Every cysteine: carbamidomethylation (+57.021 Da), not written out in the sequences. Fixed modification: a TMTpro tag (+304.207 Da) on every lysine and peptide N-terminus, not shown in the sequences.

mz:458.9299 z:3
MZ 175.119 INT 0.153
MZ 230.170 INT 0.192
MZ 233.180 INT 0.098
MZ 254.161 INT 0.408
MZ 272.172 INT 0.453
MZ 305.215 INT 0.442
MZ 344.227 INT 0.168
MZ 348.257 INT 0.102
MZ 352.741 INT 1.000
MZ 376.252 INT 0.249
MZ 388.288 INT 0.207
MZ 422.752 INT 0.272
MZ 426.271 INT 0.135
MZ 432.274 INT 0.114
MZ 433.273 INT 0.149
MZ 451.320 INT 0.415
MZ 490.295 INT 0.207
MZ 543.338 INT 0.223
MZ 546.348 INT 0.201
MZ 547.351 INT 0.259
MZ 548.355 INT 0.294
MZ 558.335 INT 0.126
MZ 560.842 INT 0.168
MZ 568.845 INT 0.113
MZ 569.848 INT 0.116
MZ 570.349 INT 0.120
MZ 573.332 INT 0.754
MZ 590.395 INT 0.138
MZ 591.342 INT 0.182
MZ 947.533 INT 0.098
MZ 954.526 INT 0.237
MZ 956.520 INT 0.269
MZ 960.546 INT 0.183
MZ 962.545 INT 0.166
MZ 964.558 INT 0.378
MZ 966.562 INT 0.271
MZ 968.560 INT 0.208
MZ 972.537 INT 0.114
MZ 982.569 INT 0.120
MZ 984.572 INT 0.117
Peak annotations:
mz,ion
451.320,y1 +K
352.741,y3²⁺ +PR
376.252,b1 +A
433.273,b2 +G
490.295,b3 +G
590.395,y2-NH3
344.227,y3-NH3²⁺
573.332,b4-H3PO4
348.257,a1
426.271,prec-H3PO4³⁺
305.215,cleaved tag
Peptide candidates:
#1 AGGT[Phospho]PRK - 99%
Calculated monoisotopic mass: 1373.7677 Da
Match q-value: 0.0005
Protein match: Histone H1.2 (H1-2, P16403)
Protein positions: 28-34
Precursor neutral mass: 1373.768 Da

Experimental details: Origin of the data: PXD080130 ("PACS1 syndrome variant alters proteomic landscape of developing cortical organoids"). The material is from Homo sapiens. Sample details: material: cortical organoids. Protease: trypsin. Mass spectrometer Orbitrap Fusion Lumos, fragmentation HCD.